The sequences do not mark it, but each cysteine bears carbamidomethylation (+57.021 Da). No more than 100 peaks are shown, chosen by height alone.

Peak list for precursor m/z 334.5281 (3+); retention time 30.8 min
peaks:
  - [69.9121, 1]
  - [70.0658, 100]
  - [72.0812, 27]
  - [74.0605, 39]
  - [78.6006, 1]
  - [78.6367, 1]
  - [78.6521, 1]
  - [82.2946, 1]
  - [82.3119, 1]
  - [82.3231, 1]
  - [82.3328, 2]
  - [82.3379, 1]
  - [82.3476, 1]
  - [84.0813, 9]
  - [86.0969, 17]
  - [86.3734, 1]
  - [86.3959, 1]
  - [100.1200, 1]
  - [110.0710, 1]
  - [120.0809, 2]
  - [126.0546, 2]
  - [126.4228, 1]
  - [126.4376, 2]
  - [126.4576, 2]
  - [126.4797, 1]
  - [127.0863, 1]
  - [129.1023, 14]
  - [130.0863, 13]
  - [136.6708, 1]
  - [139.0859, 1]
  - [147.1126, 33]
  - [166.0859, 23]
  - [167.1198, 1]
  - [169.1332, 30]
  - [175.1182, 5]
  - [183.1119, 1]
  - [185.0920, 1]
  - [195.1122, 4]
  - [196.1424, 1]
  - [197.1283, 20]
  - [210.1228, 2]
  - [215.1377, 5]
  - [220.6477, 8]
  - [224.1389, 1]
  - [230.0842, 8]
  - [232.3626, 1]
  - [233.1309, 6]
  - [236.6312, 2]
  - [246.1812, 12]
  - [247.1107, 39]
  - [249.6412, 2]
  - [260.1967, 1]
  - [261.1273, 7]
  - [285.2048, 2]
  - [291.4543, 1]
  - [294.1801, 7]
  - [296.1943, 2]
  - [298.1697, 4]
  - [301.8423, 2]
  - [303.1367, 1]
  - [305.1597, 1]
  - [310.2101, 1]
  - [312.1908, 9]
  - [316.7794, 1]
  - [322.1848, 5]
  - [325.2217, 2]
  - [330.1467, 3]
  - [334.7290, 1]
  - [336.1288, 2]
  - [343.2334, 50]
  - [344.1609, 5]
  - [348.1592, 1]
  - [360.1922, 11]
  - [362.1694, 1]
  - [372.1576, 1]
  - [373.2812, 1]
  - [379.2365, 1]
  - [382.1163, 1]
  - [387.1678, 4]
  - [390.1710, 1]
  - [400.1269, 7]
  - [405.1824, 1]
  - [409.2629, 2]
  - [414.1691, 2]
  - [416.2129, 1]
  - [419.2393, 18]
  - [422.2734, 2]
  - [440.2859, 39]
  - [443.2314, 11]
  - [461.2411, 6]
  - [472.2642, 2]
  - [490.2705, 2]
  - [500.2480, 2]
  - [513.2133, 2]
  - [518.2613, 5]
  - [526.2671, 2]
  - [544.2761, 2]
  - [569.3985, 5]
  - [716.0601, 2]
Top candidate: VM(ox)LTTPPVK
Est. probability: 99%
Modified residues: oxidation on M2 | Theoretical neutral mass: 1000.5627 Da | Intensity explained: 74% | Bonds covered: 7 of 8 | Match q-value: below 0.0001 | Neutral mass: 1000.562 Da | Order not shown by the fragments: V1-M2
Matched peaks: 70.07 [immonium P], 72.08 [immonium V], 74.06 [y(1)^2], 84.08 [immonium K-17], 86.10 [immonium L/I], 129.10 [y(1)-18], 130.09 [y(1)-17], 147.11 [y(1)], 169.13 [internal PV-28], 183.11 [b(2)-64], 195.11 [internal PP], 197.13 [internal PV], 215.14 [internal LT], 220.65 [y(4)^2], 233.13 [internal M(ox)L-28], 246.18 [y(2)], 247.11 [b(2)], 261.13 [internal M(ox)L], 294.18 [internal PPV], 296.19 [b(3)-64], 325.22 [y(3)-18], 343.23 [y(3)], 360.19 [b(3)], 422.27 [y(4)-18], 440.29 [y(4)], 443.23 [b(4)-18], 461.24 [b(4)], 544.28 [b(5)-18]

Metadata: Origin (species): Sordaria macrospora. Experimental condition: strain: R19027 (wild type); genotype: wild type; genome: PRJNA391581; material: mycelium; time: 7 days; medium: BMM liquid medium; method: trypsin digestion, pH 8. The sample was digested using trypsin.